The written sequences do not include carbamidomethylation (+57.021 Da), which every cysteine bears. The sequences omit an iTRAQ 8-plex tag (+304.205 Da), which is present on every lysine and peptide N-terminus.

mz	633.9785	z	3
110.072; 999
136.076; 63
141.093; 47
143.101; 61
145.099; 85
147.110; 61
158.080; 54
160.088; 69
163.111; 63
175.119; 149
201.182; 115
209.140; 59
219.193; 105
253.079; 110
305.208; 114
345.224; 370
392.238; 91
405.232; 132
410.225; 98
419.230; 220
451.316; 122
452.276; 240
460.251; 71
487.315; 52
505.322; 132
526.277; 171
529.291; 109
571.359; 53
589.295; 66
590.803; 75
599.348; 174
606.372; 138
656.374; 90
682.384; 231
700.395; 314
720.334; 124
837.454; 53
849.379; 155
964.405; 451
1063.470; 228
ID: FFTHVDEMEDLGR
Confidence: 0.99
Formula: C77[13C]7H126N21[15N]O26S | Calculated mass: 1898.9140 Da | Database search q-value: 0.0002 | From protein: Diaphanous (C7M84_000629, A0A3R7MEU9) | Protein positions: 352-364 | Neutral mass: 1898.914 Da | Stretches of unproven order: L11-G12
Ion assignments:
110.072; 999 <imm H>
136.076; 63 <none>
141.093; 47 <none>
143.101; 61 <none>
145.099; 85 <none>
147.110; 61 <none>
158.080; 54 <none>
160.088; 69 <none>
163.111; 63 <none>
175.119; 149 <y1>
201.182; 115 <none>
209.140; 59 <none>
219.193; 105 <none>
253.079; 110 <none>
305.208; 114 <none>
345.224; 370 <y3>
392.238; 91 <none>
405.232; 132 <none>
410.225; 98 <b4-H2O++>
419.230; 220 <b4++>
451.316; 122 <none>
452.276; 240 <b1>
460.251; 71 <y4>
487.315; 52 <none>
505.322; 132 <none>
526.277; 171 <b6++>
529.291; 109 <none>
571.359; 53 <a2>
589.295; 66 <y5>
590.803; 75 <b7++>
599.348; 174 <b2>
606.372; 138 <none>
656.374; 90 <none>
682.384; 231 <b3-H2O>
700.395; 314 <b3>
720.334; 124 <y6>
837.454; 53 <b4>
849.379; 155 <y7>
964.405; 451 <y8>
1063.470; 228 <y9>

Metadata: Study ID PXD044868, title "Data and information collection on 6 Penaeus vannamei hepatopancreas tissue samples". Material from Penaeus vannamei was analysed. Conditions of this sample: material: hepatopancreas; treatment: white spot syndrome virus infection; time: 12 h post infection. The digestion used trypsin. MS instrument: Q Exactive HF.